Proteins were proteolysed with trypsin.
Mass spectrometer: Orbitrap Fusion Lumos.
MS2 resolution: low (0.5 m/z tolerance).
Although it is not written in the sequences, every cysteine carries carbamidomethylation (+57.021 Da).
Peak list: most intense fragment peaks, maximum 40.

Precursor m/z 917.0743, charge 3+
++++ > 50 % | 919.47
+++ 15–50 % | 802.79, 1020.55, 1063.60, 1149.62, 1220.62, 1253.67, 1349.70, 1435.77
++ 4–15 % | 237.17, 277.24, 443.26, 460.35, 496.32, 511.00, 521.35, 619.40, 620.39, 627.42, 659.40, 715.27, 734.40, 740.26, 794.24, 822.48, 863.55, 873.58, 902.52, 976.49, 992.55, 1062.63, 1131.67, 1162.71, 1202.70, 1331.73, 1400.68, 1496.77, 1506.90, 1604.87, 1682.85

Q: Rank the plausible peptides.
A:
- TYKQVDTCAGEFEAETPYYYSAR [almost certain]

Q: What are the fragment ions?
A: 237.17 a2; 460.35 y7(2+); 496.32 y4; 511.00 y8(2+); 521.35 b4; 620.39 b5; 627.42 b11(2+); 659.40 y5; 822.48 y6; 902.52 y7-17; 919.47 y7; 1020.55 y8; 1131.67 y9-18; 1149.62 y9; 1202.70 y10-18; 1220.62 y10; 1253.67 b11; 1331.73 y11-18; 1349.70 y11; 1400.68 b12; 1496.77 y12; 1682.85 y14

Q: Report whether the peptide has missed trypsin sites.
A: 1: after K3.

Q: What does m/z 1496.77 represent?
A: Assignment for m/z 1496.77: y12, i.e. the last 12 residues (FEAETPYYYSAR), charge 1+.

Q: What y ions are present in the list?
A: y4, y5, y6, y7, y8, y9, y10, y11, y12 and y14.